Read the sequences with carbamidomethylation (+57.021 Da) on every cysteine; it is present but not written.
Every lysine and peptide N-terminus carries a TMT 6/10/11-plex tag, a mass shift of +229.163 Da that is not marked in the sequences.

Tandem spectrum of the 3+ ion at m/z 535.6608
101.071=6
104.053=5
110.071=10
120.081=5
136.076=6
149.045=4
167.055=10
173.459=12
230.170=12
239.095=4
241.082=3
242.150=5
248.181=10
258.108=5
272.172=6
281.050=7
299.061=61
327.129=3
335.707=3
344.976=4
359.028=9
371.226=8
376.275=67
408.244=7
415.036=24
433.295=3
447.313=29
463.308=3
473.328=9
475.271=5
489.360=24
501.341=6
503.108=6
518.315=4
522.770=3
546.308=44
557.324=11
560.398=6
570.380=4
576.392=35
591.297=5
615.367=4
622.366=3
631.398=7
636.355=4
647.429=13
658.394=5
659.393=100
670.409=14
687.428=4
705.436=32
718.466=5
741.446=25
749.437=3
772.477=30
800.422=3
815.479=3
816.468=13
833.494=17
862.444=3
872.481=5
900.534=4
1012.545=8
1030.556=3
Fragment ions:
  659.393 b5
  376.275 y1
  546.308 b4
  576.392 y3
  705.436 y4
  772.477 b6
  489.360 y2
  833.494 y5
  816.468 y5-NH3
  230.170 tag ion
  1012.545 b8-NH3
  408.244 y5-H2O^2
  631.398 a5
  101.071 immonium Q
  258.108 int. QE
  475.271 b3
  242.150 int. IQ
  900.534 b7
  687.428 y4-H2O
  518.315 a4
  815.479 y5-H2O
Best candidate: ASSALIQESLK (firm)
Calculated monoisotopic mass: 1603.9551 Da; Share of listed intensity explained: 54%; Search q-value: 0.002; Source protein: Cytoplasmic dynein 2 heavy chain 1 (DYNC2H1, Q8NCM8); Observed mass: 1603.961 Da; Residues the ladder does not order: A1-S3

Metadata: Sample from Homo sapiens. Sample details: material: sperm from semen; clinical group: normal. The digest was prepared with trypsin. The fragmentation method was HCD, and the measurements were made on Orbitrap Fusion.